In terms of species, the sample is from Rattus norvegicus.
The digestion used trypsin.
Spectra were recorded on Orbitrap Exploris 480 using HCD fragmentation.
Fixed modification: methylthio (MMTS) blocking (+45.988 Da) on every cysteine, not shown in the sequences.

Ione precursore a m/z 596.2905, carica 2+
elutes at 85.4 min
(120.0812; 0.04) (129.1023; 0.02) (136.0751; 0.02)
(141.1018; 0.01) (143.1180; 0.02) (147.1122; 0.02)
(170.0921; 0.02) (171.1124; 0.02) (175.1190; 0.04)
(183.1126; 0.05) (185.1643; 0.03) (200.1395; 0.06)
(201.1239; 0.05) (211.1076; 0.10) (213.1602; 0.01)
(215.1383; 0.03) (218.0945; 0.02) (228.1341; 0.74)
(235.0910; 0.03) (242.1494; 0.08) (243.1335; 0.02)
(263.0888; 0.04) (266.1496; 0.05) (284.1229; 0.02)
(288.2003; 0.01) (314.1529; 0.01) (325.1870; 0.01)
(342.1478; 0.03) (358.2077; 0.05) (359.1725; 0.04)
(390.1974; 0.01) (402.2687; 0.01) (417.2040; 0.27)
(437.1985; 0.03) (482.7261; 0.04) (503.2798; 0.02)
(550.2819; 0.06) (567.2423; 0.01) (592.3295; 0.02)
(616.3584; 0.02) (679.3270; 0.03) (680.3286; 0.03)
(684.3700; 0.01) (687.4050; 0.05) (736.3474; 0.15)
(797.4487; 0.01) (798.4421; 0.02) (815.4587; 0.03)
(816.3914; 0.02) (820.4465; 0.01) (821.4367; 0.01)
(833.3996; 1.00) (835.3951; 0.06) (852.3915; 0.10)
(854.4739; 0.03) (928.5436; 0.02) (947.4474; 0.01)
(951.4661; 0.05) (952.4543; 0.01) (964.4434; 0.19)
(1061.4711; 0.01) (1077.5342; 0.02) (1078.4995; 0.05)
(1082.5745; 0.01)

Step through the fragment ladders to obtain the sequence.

Precursor m/z 596.2905 at 2+ works out to 1190.566 Da neutral mass.

For the y series, read from the C-terminus and start from water plus a proton (19.018):
y1 175.1190: +156.1012 = R
y2 288.2003: +113.0813 = L/I
y3 437.1985: +148.9982 = C(+45.99)
y4 550.2819: +113.0834 = L/I
y5 679.3270: +129.0451 = E
y6 736.3474: +57.0204 = G
y7 833.3996: +97.0522 = P
y8 964.4434: +131.0438 = M
y9 1078.4995: +114.0561 = N
Step from the final y ion to the whole peptide (MH+): 113.07 = L/I

Starting from a proton (1.007), the b series reads from the N-terminus:
b2 228.1341: +227.1268 = a gap that could be A + R, or L/I + N, or Q + V
b3 359.1725: +131.0384 = M

The peptide that matches is LNMPGELCIR, with a calculated mass of 1190.561 Da. The masses do not tell L from I, so that choice is not read from the ladders.

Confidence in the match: 0.99
What each peak is: y1 at 175.1190, y2 at 288.2003, y3 at 437.1985, y4 at 550.2819, y5 at 679.3270, y6 at 736.3474, y7 at 833.3996, y7^2 at 417.2040, y8 at 964.4434, y8^2 at 482.7261, y9 at 1078.4995, b2 at 228.1341, b3 at 359.1725, y9-NH3 at 1061.4711, b2-NH3 at 211.1076, b3-NH3 at 342.1478, a2 at 200.1395, internal-EL-CO at 215.1383, internal-LC-CO at 235.0910, internal-EL at 243.1335, internal-LC at 263.0888, internal-PGE at 284.1229